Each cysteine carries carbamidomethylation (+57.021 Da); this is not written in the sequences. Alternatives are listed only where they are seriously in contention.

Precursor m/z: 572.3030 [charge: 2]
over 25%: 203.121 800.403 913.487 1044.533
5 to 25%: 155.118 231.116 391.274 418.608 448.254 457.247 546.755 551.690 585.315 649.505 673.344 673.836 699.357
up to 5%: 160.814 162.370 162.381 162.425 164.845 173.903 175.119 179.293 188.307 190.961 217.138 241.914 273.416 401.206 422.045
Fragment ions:
a2	203.12
b2	231.12
y4	448.25
y8(2+)	457.25
y5	585.32
y6	699.36
y7	800.40
y8	913.49
y9	1044.53
Match: VMITNHFGPK (0.99)
PTMs: none | Calculated monoisotopic mass: 1142.5906 Da | Explained intensity: 74% | Bond coverage: 6 of 9 | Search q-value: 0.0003 | Neutral mass: 1142.591 Da | Residues whose order the peaks leave open: F7-K10

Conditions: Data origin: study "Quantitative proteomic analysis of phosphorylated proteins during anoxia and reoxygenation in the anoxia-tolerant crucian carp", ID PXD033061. The sample comes from Carassius carassius. Recorded for this sample: material: brain; extract: phosphopeptides (TiO2 enrichment). Digestion of the proteins employed trypsin. Acquisition was done on Q Exactive.